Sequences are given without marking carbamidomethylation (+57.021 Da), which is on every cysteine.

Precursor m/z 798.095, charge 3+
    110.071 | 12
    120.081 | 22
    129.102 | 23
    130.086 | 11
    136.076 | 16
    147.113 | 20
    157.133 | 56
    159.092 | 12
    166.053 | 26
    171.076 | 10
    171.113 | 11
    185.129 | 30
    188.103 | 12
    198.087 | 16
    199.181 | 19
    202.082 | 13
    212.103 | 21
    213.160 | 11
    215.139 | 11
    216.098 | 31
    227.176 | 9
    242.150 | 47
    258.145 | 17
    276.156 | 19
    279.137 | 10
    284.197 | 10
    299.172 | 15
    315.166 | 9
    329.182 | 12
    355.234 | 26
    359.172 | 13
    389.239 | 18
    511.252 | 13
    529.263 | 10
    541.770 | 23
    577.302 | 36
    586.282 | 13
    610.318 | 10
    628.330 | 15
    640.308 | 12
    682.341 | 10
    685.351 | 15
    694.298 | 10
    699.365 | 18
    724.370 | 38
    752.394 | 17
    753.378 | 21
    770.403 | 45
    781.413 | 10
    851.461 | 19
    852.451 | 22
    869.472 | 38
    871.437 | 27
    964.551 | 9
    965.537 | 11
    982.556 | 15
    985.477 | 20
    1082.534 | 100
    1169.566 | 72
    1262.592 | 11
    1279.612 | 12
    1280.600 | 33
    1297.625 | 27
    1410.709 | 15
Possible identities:
1. ALNTEVAAVLIQSPNFFGMIEK	fairly high, 90%
Elemental formula: C109H174N26O32S; Theoretical neutral mass: 2391.2508 Da; Share of listed intensity explained: 87%; Cleavages seen: 18 of 21; Residues the ladder does not order: A1-L2, T4-E5, G18-M19
Ion assignments:
    110.071 | 12 = n/a
    120.081 | 22 = imm. F
    129.102 | 23 = y1-H2O
    130.086 | 11 = y1-NH3
    136.076 | 16 = n/a
    147.113 | 20 = y1
    157.133 | 56 = a2
    159.092 | 12 = n/a
    166.053 | 26 = n/a
    171.076 | 10 = n/a
    171.113 | 11 = int. VA
    185.129 | 30 = b2
    188.103 | 12 = int. NT-CO
    198.087 | 16 = int. NT-H2O
    199.181 | 19 = int. LI-CO
    202.082 | 13 = n/a
    212.103 | 21 = int. PN
    213.160 | 11 = int. VL
    215.139 | 11 = n/a
    216.098 | 31 = int. NT
    227.176 | 9 = int. LI
    242.150 | 47 = int. IQ
    258.145 | 17 = y2-H2O
    276.156 | 19 = y2
    279.137 | 10 = n/a
    284.197 | 10 = int. AVL
    299.172 | 15 = b3
    315.166 | 9 = n/a
    329.182 | 12 = int. LNT
    355.234 | 26 = int. LIQ
    359.172 | 13 = int. PNF
    389.239 | 18 = y3
    511.252 | 13 = b5-H2O
    529.263 | 10 = b5
    541.770 | 23 = y9++
    577.302 | 36 = y5
    586.282 | 13 = n/a
    610.318 | 10 = b6-H2O
    628.330 | 15 = b6
    640.308 | 12 = y11-H2O++
    682.341 | 10 = b7-NH3
    685.351 | 15 = n/a
    694.298 | 10 = int. PNFFGM
    699.365 | 18 = b7
    724.370 | 38 = y6
    752.394 | 17 = b8-H2O
    753.378 | 21 = b8-NH3
    770.403 | 45 = b8
    781.413 | 10 = n/a
    851.461 | 19 = b9-H2O
    852.451 | 22 = b9-NH3
    869.472 | 38 = b9
    871.437 | 27 = y7
    964.551 | 9 = b10-H2O
    965.537 | 11 = b10-NH3
    982.556 | 15 = b10
    985.477 | 20 = y8
    1082.534 | 100 = y9
    1169.566 | 72 = y10
    1262.592 | 11 = n/a
    1279.612 | 12 = y11-H2O
    1280.600 | 33 = y11-NH3
    1297.625 | 27 = y11
    1410.709 | 15 = y12

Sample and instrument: Proteins were subjected to digestion with trypsin. Instrument = Orbitrap Exploris 480; fragmentation = HCD.